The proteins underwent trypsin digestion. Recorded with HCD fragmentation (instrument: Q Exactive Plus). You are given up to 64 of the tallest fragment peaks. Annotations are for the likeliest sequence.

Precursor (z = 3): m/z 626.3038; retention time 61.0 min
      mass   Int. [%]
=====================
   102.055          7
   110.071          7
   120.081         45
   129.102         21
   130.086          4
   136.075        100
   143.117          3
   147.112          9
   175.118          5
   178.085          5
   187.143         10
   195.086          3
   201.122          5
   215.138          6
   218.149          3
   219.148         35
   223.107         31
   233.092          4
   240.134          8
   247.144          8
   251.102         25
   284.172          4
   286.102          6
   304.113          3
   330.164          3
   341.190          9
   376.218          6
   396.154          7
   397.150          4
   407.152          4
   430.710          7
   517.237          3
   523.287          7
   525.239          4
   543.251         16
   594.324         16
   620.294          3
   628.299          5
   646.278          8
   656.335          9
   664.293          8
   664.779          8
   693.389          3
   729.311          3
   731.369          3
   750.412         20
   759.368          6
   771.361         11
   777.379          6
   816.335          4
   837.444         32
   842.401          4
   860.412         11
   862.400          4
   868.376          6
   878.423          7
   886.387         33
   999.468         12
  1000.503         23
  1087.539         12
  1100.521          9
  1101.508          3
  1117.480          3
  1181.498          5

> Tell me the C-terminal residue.
It is lysine (K).

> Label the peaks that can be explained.
102.055: a1; 110.071: H immonium; 129.102: y1-18; 130.086: y1-17; 136.075: Y immonium; 147.112: y1; 178.085: b4-17^2+; 187.143: internal IT-28; 195.086: internal GH; 201.122: internal IS; 215.138: internal IT; 240.134: b2-18; 284.172: y2; 330.164: internal TID; 341.190: y3; 407.152: internal GGYE; 430.710: b8-18^2+; 517.237: b5-18; 525.239: y5-18; 543.251: y5; 620.294: prec-18^3+; 646.278: b6-18; 656.335: y6; 664.293: b6; 759.368: b7-18; 771.361: y7; 777.379: b7; 860.412: b8-18; 868.376: y8-18; 878.423: b8; 886.387: y8; 999.468: y9; 1100.521: y10

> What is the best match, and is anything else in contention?
EKGGYEITIDDISDGHK
ID confidence: 0.99